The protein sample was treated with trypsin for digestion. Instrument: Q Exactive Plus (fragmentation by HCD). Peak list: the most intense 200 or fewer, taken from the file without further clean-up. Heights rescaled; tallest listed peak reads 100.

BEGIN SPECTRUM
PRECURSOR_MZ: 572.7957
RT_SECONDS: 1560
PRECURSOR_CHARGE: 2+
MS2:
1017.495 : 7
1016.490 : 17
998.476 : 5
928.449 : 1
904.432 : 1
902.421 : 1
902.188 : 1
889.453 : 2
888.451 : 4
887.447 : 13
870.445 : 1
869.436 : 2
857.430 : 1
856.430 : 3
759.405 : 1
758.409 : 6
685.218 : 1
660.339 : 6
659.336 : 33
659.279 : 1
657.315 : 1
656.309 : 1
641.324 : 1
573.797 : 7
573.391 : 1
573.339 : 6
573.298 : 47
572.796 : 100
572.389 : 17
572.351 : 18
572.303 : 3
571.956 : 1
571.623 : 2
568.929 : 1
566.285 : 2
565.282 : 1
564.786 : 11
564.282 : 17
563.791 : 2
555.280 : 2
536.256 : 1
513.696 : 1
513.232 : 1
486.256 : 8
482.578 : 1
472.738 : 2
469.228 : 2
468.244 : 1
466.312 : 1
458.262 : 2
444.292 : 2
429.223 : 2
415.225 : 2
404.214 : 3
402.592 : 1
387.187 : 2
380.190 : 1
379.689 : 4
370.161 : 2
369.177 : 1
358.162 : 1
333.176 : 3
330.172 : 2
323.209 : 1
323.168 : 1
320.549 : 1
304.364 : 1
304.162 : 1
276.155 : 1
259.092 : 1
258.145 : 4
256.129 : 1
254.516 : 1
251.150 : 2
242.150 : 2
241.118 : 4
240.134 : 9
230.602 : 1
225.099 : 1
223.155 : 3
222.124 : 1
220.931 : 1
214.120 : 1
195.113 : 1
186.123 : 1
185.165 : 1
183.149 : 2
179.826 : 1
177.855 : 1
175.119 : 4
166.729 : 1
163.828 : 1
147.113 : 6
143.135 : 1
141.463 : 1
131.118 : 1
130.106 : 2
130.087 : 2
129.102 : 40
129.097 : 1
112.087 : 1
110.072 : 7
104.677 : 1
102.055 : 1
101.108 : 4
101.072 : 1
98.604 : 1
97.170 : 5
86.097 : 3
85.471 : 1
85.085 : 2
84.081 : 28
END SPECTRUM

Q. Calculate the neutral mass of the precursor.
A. Neutral mass: 1143.577 Da; formula: (m/z − 1.00728) × 2.

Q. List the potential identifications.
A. KEEVPSAAGEK
Match confidence: very strong, 99%

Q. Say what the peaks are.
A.
K-NH3 immonium 84.08
K-NH3 immonium isotope 85.09
a1 101.11
E immonium 102.06
y1-H2O 129.10
y1-NH3 130.09
y1-H2O isotope 130.11
y1 147.11
b2-H2O 240.13
b2-NH3 241.12
internal PSA 256.13
b2 258.15
internal EE 259.09
y2 276.16
y7++ 330.17
y3 333.18
internal EEV 358.16
b3-H2O 369.18
b3-NH3 370.16
b3 387.19
y4 404.21
a4 458.26
b4-H2O 468.24
b4-NH3 469.23
b4 486.26
internal PSAAGE 513.23
precursor-H2O++ 563.79
precursor-NH3++ 564.28
precursor-NH3++ isotope 564.79
precursor-NH3++ 2nd isotope 565.28
b5-NH3 566.29
precursor++ 572.80
precursor++ isotope 573.30
precursor++ 2nd isotope 573.80
y7-H2O 641.32
y7 659.34
y7 isotope 660.34
y8 758.41
b9 869.44
b9 isotope 870.45
y9 887.45
y9 isotope 888.45
y9 2nd isotope 889.45
b10 998.48
y10 1016.49
y10 isotope 1017.50